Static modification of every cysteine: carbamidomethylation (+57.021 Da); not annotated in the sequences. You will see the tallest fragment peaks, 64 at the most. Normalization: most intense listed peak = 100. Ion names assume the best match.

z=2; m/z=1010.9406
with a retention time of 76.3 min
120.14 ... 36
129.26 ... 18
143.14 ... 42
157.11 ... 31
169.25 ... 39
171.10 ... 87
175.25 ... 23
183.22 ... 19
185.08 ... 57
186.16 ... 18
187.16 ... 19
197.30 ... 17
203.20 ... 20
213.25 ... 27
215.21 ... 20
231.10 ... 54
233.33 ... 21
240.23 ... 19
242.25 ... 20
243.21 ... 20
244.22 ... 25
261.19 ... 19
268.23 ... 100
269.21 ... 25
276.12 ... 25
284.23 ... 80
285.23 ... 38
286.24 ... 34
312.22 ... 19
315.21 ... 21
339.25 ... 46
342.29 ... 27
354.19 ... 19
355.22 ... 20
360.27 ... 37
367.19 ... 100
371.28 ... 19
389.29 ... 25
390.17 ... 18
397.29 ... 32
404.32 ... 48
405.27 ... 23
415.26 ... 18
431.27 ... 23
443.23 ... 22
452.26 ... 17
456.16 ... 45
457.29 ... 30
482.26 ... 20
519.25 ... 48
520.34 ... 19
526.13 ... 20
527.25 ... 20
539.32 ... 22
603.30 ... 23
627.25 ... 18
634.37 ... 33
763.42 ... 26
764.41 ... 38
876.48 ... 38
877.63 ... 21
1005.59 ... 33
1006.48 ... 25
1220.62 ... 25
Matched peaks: b2 = 171.10 | b3 = 284.23 | y4 = 456.16 | a2 = 143.14 | imm F = 120.14 | y5 = 603.30 | b4 = 431.27
Candidate peptides:
  AVLFQNEMENLEM(ox)HNEG (70%)
  AVLFQNEM(ox)ENLEMHNEG (15%)

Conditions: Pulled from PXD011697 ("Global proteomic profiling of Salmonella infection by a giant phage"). The sample was taken from Salmonella phage SPN3US. The sample: material: cells; medium: M9CA medium with glucose. Peptides were produced with trypsin as the protease. Recorded on Orbitrap Fusion Lumos. Fragment tolerance: 0.5 m/z.